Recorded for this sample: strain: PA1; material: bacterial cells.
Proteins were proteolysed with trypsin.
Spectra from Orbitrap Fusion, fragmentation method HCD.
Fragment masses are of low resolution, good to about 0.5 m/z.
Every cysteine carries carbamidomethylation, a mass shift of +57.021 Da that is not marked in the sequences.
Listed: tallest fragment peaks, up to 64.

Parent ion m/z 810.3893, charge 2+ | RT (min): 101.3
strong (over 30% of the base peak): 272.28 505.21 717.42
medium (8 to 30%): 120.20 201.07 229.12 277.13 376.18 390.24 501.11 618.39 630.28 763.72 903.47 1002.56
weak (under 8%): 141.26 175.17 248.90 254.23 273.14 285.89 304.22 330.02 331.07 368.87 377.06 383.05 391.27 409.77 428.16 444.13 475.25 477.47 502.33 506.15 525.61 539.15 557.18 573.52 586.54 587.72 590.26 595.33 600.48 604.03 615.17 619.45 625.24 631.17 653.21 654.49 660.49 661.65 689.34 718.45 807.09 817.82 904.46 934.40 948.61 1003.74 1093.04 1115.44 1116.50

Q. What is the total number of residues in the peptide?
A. 14 amino acid residues.

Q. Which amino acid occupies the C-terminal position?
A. Arginine, written R.

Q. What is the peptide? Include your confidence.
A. DLFEIVWSEGGDPR 99%

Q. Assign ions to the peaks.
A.
mz,ion
175.17,y1 +R
272.28,y2 +P
444.13,y4 +GD
501.11,y5 +G
630.28,y6 +E
1002.56,y9 +VWS
1115.44,y10 +I
229.12,b2 +DL
376.18,b3 +F
505.21,b4 +E
618.39,b5 +I
254.23,y2-18
201.07,a2
590.26,a5
689.34,a6
717.42,y7 or b6
903.47,y8 or b7
120.20,imm. F
506.15,b4 isotope
619.45,b5 isotope
631.17,y6 isotope
1003.74,y9 isotope
1116.50,y10 isotope

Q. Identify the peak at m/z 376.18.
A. What appears at m/z 376.18 is b3, namely the first 3 residues (DLF), charge 1+.

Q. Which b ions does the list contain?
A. b2, b3, b4 and b5.

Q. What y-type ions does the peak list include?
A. y1, y2, y4, y5, y6, y9 and y10.

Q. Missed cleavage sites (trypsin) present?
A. It has none.